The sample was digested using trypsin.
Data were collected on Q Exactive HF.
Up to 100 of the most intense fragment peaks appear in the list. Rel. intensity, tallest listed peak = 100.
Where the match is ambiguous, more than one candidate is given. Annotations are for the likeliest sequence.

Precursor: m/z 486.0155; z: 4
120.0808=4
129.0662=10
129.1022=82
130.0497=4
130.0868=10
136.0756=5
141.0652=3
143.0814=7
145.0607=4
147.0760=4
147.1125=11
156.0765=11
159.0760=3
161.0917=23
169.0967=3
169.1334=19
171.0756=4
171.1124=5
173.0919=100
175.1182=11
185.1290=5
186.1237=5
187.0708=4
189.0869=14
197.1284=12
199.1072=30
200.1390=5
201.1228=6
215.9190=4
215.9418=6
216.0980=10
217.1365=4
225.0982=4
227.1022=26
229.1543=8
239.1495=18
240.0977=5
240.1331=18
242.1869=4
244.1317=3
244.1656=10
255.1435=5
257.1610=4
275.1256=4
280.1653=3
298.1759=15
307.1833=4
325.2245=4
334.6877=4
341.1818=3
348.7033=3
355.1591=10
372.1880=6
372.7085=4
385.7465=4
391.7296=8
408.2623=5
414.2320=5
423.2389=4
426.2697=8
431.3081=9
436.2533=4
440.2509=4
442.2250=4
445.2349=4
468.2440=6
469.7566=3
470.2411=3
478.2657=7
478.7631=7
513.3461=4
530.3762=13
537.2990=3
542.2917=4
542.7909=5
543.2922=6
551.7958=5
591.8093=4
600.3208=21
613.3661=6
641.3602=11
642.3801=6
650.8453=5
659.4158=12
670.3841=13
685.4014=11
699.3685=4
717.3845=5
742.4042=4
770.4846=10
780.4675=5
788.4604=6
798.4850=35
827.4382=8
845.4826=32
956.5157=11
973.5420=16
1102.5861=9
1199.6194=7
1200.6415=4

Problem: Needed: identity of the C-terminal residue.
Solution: Lysine (K).

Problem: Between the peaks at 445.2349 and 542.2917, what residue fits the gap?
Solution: The gap is 97.0568, which matches proline (P), residue mass 97.0528.

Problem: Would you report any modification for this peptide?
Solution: No, none.

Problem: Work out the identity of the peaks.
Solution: [(147.1125, "y1 +K"), (431.3081, "y3 +RK"), (530.3762, "y4 +V"), (659.4158, "y5 +E"), (788.4604, "y6 +E"), (845.4826, "y7 +G"), (973.5420, "y8 +Q"), (1102.5861, "y9 +E"), (551.7958, "y9^2"), (600.3208, "y10^2 +P"), (650.8453, "y11^2 +T"), (189.0869, "b2 +TS"), (445.2349, "b4 +QK"), (542.2917, "b5 +P"), (641.3602, "b6 +V"), (742.4042, "b7 +T"), (129.1022, "y1-H2O"), (130.0868, "y1-NH3"), (513.3461, "y4-NH3"), (956.5157, "y8-NH3"), (478.2657, "y8-H2O^2"), (478.7631, "y8-NH3^2"), (542.7909, "y9-H2O^2"), (591.8093, "y10-NH3^2"), (171.0756, "b2-H2O"), (161.0917, "a2"), (613.3661, "a6"), (280.1653, "internal PVT-H2O"), (298.1759, "internal PVT"), (325.2245, "internal KPV"), (355.1591, "internal PEQ"), (426.2697, "internal KPVT"), (543.2922, "y9-H2O^2 13C")]

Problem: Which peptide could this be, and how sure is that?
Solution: TSQKPVTPEQGEEVRKK
Estimated probability: 0.99

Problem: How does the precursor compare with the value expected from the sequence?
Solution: Calculated m/z 486.0155 implies an error of +0.1 ppm.

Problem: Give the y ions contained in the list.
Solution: y1, y3, y4, y5, y6, y7, y8, y9, y10 and y11.

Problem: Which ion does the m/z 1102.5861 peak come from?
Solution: m/z 1102.5861 corresponds to y9, i.e. the last 9 residues (EQGEEVRKK), charge 1+.

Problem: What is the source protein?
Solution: GTP-binding protein Rho1 (ABL_07138, A0A100INM1, Aspergillus niger), residues 134 to 150 (other genes whose proteins hold it: 1).